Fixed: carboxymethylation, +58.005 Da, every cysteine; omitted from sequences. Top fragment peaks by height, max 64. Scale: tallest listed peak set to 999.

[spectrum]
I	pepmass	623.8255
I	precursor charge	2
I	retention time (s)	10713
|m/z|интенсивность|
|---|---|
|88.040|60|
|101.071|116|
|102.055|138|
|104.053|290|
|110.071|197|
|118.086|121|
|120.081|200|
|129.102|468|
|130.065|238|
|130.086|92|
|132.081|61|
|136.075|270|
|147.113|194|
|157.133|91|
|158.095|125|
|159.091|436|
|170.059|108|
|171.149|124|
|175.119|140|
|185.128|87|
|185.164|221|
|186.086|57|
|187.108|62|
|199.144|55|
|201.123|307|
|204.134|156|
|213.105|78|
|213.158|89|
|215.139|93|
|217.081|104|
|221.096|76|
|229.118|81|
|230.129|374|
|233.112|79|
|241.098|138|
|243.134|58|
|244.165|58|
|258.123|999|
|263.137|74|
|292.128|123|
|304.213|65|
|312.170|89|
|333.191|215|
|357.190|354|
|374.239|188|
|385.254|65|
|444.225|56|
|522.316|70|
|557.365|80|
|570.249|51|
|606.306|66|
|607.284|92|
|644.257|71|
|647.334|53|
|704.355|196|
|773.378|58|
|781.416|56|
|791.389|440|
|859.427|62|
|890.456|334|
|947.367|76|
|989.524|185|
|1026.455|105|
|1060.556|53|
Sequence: WAVVSGGTDGIGK [0.99]
Error: +0.9 ppm
Bond coverage: 9 of 12
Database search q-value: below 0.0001
Organism: Callithrix jacchus
Ions assigned: 88.040 -> immonium D, 129.102 -> y1-H2O+, 130.086 -> y1-NH3+, 147.113 -> y1+, 159.091 -> immonium W, 171.149 -> internal VV-CO, 187.108 -> y2-NH3+, 199.144 -> internal VV, 204.134 -> y2+, 217.081 -> internal TD, 230.129 -> a2+, 258.123 -> b2+, 357.190 -> b3+, 374.239 -> y4+, 647.334 -> y7+, 704.355 -> y8+, 773.378 -> y9-H2O+, 791.389 -> y9+, 890.456 -> y10+, 989.524 -> y11+, 1060.556 -> y12+

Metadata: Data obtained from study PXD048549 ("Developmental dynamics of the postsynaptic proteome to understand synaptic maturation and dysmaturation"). The study's record names Callithrix jacchus and Mus musculus. Sample details: health: normal; time: adult; extract: postsynaptic density fraction. Proteins were digested with trypsin. Instrument: Q Exactive HF-X (fragmentation by HCD).